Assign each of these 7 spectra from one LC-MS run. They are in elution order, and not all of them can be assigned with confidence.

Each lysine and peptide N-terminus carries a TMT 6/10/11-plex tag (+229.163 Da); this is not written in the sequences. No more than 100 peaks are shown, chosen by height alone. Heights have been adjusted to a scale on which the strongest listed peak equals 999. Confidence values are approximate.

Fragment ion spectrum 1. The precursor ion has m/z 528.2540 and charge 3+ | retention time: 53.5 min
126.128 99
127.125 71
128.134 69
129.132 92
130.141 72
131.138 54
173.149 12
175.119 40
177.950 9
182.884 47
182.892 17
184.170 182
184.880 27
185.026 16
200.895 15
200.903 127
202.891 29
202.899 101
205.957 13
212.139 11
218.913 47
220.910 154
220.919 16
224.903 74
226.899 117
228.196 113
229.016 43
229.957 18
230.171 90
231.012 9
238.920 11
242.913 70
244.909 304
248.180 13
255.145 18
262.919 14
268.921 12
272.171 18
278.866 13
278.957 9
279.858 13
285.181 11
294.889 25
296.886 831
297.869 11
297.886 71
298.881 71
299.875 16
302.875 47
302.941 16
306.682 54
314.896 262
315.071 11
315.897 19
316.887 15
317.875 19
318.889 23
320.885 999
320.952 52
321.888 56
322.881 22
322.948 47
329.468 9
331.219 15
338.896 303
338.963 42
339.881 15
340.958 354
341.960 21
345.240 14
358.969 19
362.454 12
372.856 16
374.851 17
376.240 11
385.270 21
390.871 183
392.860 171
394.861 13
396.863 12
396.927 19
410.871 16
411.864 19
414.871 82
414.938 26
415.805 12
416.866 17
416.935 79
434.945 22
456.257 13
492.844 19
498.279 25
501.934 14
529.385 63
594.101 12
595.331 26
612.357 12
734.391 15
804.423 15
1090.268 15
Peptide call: TSQS[Phospho]EEPSRPR
Confidence: 45%
Not ruled out: TS[Phospho]QSEEPSRPR - 45%
Neutral mass: 1581.740 Da
Peak identities, taking the likeliest candidate: y1 +R (175.12) | y2 +P (272.17) | y5 +PSR (612.36) | y5++ (306.68) | b1 +T (331.22) | y2-NH3 (255.15) | y4-NH3 (498.28) | y5-NH3 (595.33) | cleaved tag (230.17) | reporter (126.13) | reporter (127.13) | reporter (128.13) | reporter (129.13) | reporter (130.14) | reporter (131.14)

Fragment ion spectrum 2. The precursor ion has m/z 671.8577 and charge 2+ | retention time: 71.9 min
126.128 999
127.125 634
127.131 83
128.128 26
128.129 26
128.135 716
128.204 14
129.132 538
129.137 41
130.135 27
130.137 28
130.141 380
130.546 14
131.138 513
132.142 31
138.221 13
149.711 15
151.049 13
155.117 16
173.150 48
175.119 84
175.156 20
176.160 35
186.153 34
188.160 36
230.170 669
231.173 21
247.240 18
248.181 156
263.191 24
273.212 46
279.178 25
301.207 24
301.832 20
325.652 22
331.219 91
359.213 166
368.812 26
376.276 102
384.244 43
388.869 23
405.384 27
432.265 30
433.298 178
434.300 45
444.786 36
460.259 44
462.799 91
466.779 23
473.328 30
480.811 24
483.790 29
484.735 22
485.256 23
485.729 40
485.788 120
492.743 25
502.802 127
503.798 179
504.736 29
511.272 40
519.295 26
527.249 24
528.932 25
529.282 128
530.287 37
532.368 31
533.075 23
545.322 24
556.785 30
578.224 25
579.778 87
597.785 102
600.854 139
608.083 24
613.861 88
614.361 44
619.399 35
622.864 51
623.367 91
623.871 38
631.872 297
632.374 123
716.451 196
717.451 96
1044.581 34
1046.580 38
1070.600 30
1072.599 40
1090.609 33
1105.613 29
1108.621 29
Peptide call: ETS[Phospho]PSVGK
Confidence: 99%
Chemical formula: C49[13C]8H98N11[15N]2O21P
Calculated monoisotopic mass: 1341.6947 Da
Neutral mass: 1341.701 Da
Order not shown by the fragments: none
Peak identities: y1 +K (376.28) | y2 +G (433.30) | y3 +V (532.37) | y4 +S (619.40) | y5 +P (716.45) | b1 +E (359.21) | b2 +T (460.26) | b3-H3PO4 (529.28) | a1 (331.22) | a2 (432.27) | precursor-H3PO4++ (622.86) | cleaved tag (230.17) | reporter (126.13) | reporter (127.13) | reporter (127.13) | reporter (128.13) | reporter (128.13) | reporter (128.14) | reporter (129.13) | reporter (129.14) | reporter (130.14) | reporter (130.14) | reporter (130.14) | reporter (131.14) | reporter iso1 (132.14) | cleaved tag iso1 (231.17) | y2 iso1 (434.30) | b3-H3PO4 iso1 (530.29) | y5 iso1 (717.45)

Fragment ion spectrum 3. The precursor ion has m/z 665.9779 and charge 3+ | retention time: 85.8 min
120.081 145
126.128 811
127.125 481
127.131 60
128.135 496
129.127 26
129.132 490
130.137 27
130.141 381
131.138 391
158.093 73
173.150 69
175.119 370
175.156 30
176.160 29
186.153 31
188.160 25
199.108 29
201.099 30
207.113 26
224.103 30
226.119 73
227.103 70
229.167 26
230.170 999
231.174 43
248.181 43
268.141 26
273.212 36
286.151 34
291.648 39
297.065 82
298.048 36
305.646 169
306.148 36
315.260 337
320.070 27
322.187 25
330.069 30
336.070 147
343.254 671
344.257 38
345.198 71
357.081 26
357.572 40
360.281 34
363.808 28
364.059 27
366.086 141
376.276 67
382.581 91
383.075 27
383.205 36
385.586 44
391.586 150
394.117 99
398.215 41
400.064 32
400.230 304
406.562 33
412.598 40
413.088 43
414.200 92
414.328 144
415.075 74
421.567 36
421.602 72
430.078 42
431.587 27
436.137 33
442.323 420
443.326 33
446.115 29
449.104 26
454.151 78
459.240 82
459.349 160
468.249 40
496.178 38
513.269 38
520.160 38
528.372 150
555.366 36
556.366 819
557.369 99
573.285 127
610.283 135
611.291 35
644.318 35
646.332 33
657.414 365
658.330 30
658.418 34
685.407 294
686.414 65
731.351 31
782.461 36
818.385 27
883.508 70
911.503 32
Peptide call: DNNASSFTRPTS[Phospho]SFR
Confidence: 40%
Not ruled out: DNNASSFTRPT[Phospho]SSFR - 25%; DNNASSFTRPTSS[Phospho]FR - 20%; DNNASSFT[Phospho]RPTSSFR - 5%
Neutral mass: 1994.912 Da
Peak identities, taking the likeliest candidate: y1 +R (175.12) | y2 +F (322.19) | b1 +D (345.20) | b2 +N (459.24) | b3 +N (573.29) | b4 +A (644.32) | b5 +S (731.35) | b6 +S (818.39) | y1-NH3 (158.09) | F immonium (120.08) | cleaved tag (230.17) | reporter (126.13) | reporter (127.13) | reporter (127.13) | reporter (128.14) | reporter (129.13) | reporter (129.13) | reporter (130.14) | reporter (130.14) | reporter (131.14) | cleaved tag iso1 (231.17)

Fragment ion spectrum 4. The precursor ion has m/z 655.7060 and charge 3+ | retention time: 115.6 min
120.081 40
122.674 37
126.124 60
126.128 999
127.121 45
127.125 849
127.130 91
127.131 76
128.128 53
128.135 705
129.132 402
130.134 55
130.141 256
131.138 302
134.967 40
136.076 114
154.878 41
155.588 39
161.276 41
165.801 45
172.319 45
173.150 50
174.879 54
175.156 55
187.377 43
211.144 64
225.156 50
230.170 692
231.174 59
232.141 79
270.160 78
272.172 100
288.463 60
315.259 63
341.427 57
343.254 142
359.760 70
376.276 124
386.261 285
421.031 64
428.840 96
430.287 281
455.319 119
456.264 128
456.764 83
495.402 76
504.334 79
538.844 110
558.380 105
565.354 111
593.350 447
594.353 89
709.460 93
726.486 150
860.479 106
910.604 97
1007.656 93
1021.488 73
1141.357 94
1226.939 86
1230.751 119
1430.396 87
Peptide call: LSYPTS[Phospho]PALPKPR
Confidence: 98%
Chemical formula: C82[13C]8H148N19[15N]2O25P
Calculated monoisotopic mass: 1964.0902 Da
Neutral mass: 1964.096 Da
Order not shown by the fragments: P4-S6, A8-L9, P10-K11, P12-R13
Peak identities: y2 +PR (272.17) | y4 +PK (726.49) | y6 +AL (910.60) | y7 +P (1007.66) | y7++ (504.33) | b1 +L (343.25) | b2 +S (430.29) | b3 +Y (593.35) | y4-NH3 (709.46) | y8-H3PO4++ (538.84) | b6-H3PO4 (860.48) | a1 (315.26) | a3 (565.35) | Y immonium (136.08) | cleaved tag (230.17) | reporter (126.12) | reporter (126.13) | reporter (127.12) | reporter (127.13) | reporter (127.13) | reporter (127.13) | reporter (128.13) | reporter (128.14) | reporter (129.13) | reporter (130.13) | reporter (130.14) | reporter (131.14) | cleaved tag iso1 (231.17) | b3 iso1 (594.35)

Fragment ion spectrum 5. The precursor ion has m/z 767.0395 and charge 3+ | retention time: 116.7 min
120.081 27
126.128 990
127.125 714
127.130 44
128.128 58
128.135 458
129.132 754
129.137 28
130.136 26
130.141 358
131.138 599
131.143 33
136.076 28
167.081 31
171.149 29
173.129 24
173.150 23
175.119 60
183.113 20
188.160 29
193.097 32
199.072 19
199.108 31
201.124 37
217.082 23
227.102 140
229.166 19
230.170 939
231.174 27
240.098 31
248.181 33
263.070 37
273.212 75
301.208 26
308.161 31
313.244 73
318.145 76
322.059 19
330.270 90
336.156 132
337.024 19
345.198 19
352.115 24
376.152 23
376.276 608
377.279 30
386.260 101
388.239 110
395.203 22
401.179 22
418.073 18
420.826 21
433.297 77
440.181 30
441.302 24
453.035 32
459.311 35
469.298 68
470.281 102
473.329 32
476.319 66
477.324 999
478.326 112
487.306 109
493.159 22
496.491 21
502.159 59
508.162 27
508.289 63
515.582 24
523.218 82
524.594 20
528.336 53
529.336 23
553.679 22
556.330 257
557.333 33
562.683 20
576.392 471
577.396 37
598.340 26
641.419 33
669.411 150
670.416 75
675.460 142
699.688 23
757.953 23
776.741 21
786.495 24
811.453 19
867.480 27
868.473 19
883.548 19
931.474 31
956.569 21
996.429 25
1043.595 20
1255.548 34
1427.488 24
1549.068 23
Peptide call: ASPALM[Oxidation]DLSTADEEDLYGR
Confidence: 90%
Chemical formula: C94[13C]4H156N23[15N]O37S
Calculated monoisotopic mass: 2298.0888 Da
Neutral mass: 2298.097 Da
Order not shown by the fragments: P3-A4, M6-D7, S9-A11, D12-D15, Y17-G18
Peak identities: y1 +R (175.12) | y3 +YG (395.20) | y4 +L (508.29) | y8 (996.43) | y11 +STA (1255.55) | b1 +A (301.21) | b2 +S (388.24) | b4 +PA (556.33) | b5 +L (669.41) | b7 +M[Oxidation]D (931.47) | b7-CH4SO (867.48) | a1 (273.21) | a4 (528.34) | a5 (641.42) | Y immonium (136.08) | cleaved tag (230.17) | reporter (126.13) | reporter (127.13) | reporter (127.13) | reporter (128.13) | reporter (128.14) | reporter (129.13) | reporter (129.14) | reporter (130.14) | reporter (130.14) | reporter (131.14) | reporter (131.14) | cleaved tag iso1 (231.17) | a4 iso1 (529.34) | b4 iso1 (557.33) | b5 iso1 (670.42)

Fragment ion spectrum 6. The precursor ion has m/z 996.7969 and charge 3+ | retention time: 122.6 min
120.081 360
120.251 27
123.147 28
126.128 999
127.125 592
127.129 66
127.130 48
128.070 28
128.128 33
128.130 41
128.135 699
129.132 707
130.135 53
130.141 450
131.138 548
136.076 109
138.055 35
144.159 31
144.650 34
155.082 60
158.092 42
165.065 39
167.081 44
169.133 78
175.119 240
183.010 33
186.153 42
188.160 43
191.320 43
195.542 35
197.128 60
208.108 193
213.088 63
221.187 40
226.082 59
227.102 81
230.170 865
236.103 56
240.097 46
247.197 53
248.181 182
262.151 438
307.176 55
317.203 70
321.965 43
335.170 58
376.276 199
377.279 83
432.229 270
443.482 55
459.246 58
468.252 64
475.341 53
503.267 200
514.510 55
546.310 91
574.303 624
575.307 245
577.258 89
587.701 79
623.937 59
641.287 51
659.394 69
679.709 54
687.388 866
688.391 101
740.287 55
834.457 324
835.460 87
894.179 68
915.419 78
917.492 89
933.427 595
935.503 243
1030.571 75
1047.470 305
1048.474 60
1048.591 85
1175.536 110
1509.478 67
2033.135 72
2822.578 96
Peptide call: SDAALFTLEEGSS[Phospho]PVQNPSTAAEDSR
Confidence: 75%
Not ruled out: SDAALFTLEEGS[Phospho]SPVQNPSTAAEDSR - 25%
Neutral mass: 2987.369 Da
Peak identities, taking the likeliest candidate: y1 +R (175.12) | y2 +S (262.15) | y5 +AED (577.26) | y9 (933.43) | y10 +N (1047.47) | y11 +Q (1175.54) | b1 +S (317.20) | b2 +D (432.23) | b3 +A (503.27) | b4 +A (574.30) | b5 +L (687.39) | b6 +F (834.46) | b7 +T (935.50) | b8 +L (1048.59) | y1-NH3 (158.09) | y9-H2O (915.42) | b7-H2O (917.49) | b8-H2O (1030.57) | a4 (546.31) | a5 (659.39) | int(PV-CO) (169.13) | int(PV) (197.13) | F immonium (120.08) | cleaved tag (230.17) | reporter (126.13) | reporter (127.13) | reporter (127.13) | reporter (127.13) | reporter (128.13) | reporter (128.13) | reporter (128.14) | reporter (129.13) | reporter (130.14) | reporter (130.14) | reporter (131.14) | b4 iso1 (575.31) | b5 iso1 (688.39) | b6 iso1 (835.46) | y10 iso1 (1048.47)

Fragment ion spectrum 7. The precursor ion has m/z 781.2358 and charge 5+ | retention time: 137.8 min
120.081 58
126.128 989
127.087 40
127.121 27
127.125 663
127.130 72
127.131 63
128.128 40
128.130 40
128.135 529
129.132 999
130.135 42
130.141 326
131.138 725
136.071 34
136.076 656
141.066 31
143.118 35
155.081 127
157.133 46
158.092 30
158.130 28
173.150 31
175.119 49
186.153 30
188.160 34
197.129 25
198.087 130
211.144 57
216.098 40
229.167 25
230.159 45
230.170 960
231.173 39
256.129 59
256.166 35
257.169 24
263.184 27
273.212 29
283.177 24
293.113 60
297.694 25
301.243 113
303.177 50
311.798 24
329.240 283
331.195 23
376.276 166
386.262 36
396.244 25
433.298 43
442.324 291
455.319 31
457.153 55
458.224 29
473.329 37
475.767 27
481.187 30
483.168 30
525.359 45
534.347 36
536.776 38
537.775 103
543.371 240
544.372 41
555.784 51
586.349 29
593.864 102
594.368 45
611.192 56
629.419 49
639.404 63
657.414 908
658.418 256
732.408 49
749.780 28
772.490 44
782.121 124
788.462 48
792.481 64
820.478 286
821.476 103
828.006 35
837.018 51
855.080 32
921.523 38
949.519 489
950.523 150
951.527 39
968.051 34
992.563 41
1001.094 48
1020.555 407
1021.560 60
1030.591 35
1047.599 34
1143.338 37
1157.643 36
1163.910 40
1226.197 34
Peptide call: VLTNYEAIASGLPGTSSQIEKPKS[Phospho]ETGK
Confidence: 90%
Not ruled out: VLTNYEAIASGLPGTSSQIEKPKSET[Phospho]GK - 10%
Chemical formula: C158[13C]16H290N37[15N]4O56P
Calculated monoisotopic mass: 3901.1261 Da
Neutral mass: 3901.143 Da
Order not shown by the fragments: I8-E25
Peak identities, taking the likeliest candidate: y1 +K (376.28) | y2 +G (433.30) | y3 +T (534.35) | b1 +V (329.24) | b2 +L (442.32) | b3 +T (543.37) | b4 +N (657.41) | b5 +Y (820.48) | b6 +E (949.52) | b7 +A (1020.56) | y5-H3PO4 (732.41) | y7-H3PO4++ (593.86) | y8-H3PO4++ (772.49) | y9-H3PO4++ (837.02) | y12-H3PO4++ (1001.09) | b3-H2O (525.36) | b4-H2O (639.40) | a1 (301.24) | a4 (629.42) | a5 (792.48) | a6 (921.52) | a7 (992.56) | int(PG-CO) (127.09) | int(PG) (155.08) | int(TN-H2O) (198.09) | int(LP) (211.14) | int(TN) (216.10) | int(PGT) (256.13) | int(AIA) (256.17) | int(YE) (293.11) | int(KP) (455.32) | int(SQIE) (458.22) | Y immonium (136.08) | cleaved tag (230.17) | reporter (126.13) | reporter (127.12) | reporter (127.13) | reporter (127.13) | reporter (127.13) | reporter (128.13) | reporter (128.13) | reporter (128.14) | reporter (129.13) | reporter (130.14) | reporter (130.14) | reporter (131.14) | cleaved tag iso1 (231.17) | b3 iso1 (544.37) | y7-H3PO4++ iso1 (594.37) | b4 iso1 (658.42) | b5 iso1 (821.48) | b6 iso1 (950.52) | b6 iso2 (951.53) | b7 iso1 (1021.56)

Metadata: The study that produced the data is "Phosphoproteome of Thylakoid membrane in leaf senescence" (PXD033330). Organism: Arabidopsis thaliana. The study asks how the thylakoid kinase STN7 affects leaf senescence in Arabidopsis. Thylakoid membrane proteomes and phosphoproteomes from wild type and stn7 mutant leaves across senescence were compared using 6-plex TMT labelling, with all conditions mixed in each run. Cleaved with trypsin. Spectra were acquired on Q Exactive.